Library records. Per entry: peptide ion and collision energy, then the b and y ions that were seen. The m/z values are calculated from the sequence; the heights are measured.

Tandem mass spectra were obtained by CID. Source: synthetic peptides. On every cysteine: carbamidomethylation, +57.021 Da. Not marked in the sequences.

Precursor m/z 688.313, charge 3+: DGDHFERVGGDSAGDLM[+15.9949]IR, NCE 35
{213.074, 1} [b4++]
{218.123, 1} [y3++]
{286.609, 1} [b5++]
{288.083, 2} [b3]
{288.203, 2} [y2]
{332.178, 1} [y5++]
{351.130, 1} [b6++]
{396.208, 1} [y7++]
{425.142, 7} [b4]
{429.180, 10} [b7++]
{435.238, 3} [y3]
{439.724, 1} [y8++]
{478.715, 3} [b8++]
{497.237, 1} [y9++]
{507.225, 7} [b9++]
{535.736, 9} [b10++]
{548.323, 23} [y4]
{554.259, 2} [y11++]
{572.210, 10} [b5]
{593.250, 100} [b11++]
{603.793, 2} [y12++]
{636.766, 14} [b12++]
{663.349, 21} [y5]
{672.284, 18} [b13++]
{700.795, 12} [b14++]
{701.253, 12} [b6]
{720.371, 23} [y6]
{746.365, 21} [y14++]
{758.308, 32} [b15++]
{791.408, 8} [y7]
{819.899, 45} [y15++]
{857.354, 4} [b7]
{878.440, 21} [y8]
{888.368, 10} [b17++]
{888.428, 10} [y16++]
{944.910, 3} [b18++]
{945.942, 3} [y17++]
{956.422, 1} [b8]
{974.453, 1} [y18++]
{993.467, 5} [y9]
{1013.444, 2} [b9]
{1050.488, 2} [y10]
{1070.465, 1} [b10]
{1107.510, 3} [y11]
{1185.492, 1} [b11]
{1206.578, 2} [y12]
{1272.524, 1} [b12]
{1343.561, 1} [b13]
{1400.583, 1} [b14]

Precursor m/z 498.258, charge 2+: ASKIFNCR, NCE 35
{159.076, 1} [b2]
{175.119, 2} [y1]
{274.166, 1} [b5++]
{287.171, 13} [b3]
{298.634, 1} [y4++]
{331.187, 1} [b6++]
{335.150, 3} [y2]
{355.176, 1} [y5++]
{400.255, 36} [b4]
{411.202, 5} [b7++]
{419.224, 46} [y6++]
{449.193, 17} [y3]
{462.740, 15} [y7++]
{547.324, 6} [b5]
{596.261, 100} [y4]
{661.367, 2} [b6]
{709.345, 69} [y5]
{821.397, 2} [b7]
{837.440, 2} [y6]
{924.472, 1} [y7]

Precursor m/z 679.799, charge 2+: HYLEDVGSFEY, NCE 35
{301.130, 1} [b2]
{311.124, 13} [y2]
{379.179, 1} [b6++]
{407.690, 1} [b7++]
{414.214, 2} [b3]
{451.206, 2} [b8++]
{458.192, 16} [y3]
{524.740, 11} [b9++]
{543.256, 13} [b4]
{545.224, 6} [y4]
{589.262, 100} [b10++]
{602.246, 33} [y5]
{658.283, 17} [b5]
{701.314, 10} [y6]
{757.352, 71} [b6]
{814.373, 13} [b7]
{816.341, 9} [y7]
{901.405, 49} [b8]
{945.384, 3} [y8]
{1048.473, 45} [b9]
{1058.468, 1} [y9]
{1177.516, 43} [b10]
{1221.531, 1} [y10]

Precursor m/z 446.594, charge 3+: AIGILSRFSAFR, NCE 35
{175.119, 1} [y1]
{185.128, 6} [b2]
{197.116, 1} [y3++]
{240.632, 1} [y4++]
{242.150, 1} [b3]
{314.166, 1} [y5++]
{322.187, 1} [y2]
{355.234, 3} [b4]
{356.229, 2} [b7++]
{392.217, 1} [y6++]
{393.224, 1} [y3]
{429.763, 1} [b8++]
{435.733, 5} [y7++]
{468.318, 1} [b5]
{473.279, 1} [b9++]
{480.257, 1} [y4]
{492.275, 18} [y8++]
{508.798, 1} [b10++]
{548.817, 2} [y9++]
{555.350, 1} [b6]
{577.327, 100} [y10++]
{627.325, 1} [y5]
{633.870, 1} [y11++]
{711.451, 1} [b7]
{858.520, 1} [b8]
{870.458, 1} [y7]
{945.552, 1} [b9]